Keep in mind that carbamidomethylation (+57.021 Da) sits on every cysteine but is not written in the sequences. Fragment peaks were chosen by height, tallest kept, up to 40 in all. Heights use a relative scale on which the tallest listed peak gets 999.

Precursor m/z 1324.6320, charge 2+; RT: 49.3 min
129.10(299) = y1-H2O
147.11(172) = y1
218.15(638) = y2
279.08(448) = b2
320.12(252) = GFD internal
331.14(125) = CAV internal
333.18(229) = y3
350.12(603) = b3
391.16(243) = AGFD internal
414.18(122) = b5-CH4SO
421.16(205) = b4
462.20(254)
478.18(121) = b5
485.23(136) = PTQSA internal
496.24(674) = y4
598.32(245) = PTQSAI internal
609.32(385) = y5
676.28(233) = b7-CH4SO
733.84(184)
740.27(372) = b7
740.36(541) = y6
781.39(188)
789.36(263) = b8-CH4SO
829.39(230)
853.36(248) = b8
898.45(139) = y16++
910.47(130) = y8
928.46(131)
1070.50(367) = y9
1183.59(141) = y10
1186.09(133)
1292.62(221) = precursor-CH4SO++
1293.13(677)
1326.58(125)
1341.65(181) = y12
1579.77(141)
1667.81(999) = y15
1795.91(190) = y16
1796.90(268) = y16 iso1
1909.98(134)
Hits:
1) M[+15.9949]MAAGFDIKPTQSAICAVMLYDAK: more likely than not, 75%
2) MM[+15.9949]AAGFDIKPTQSAICAVMLYDAK: less likely, 20%
The doubt is over which residue is modified.
Protein match: 2-amino-3-ketobutyrate coenzyme A ligase (kbl, A0A2G9II59)
Protein positions: 310-333

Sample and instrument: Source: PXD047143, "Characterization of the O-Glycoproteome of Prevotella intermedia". The sample was obtained from Prevotella intermedia ATCC 25611 = DSM 20706. Experimental condition: strain: ATCC 25611. The digesting enzyme was trypsin. Spectra from Orbitrap Fusion Lumos.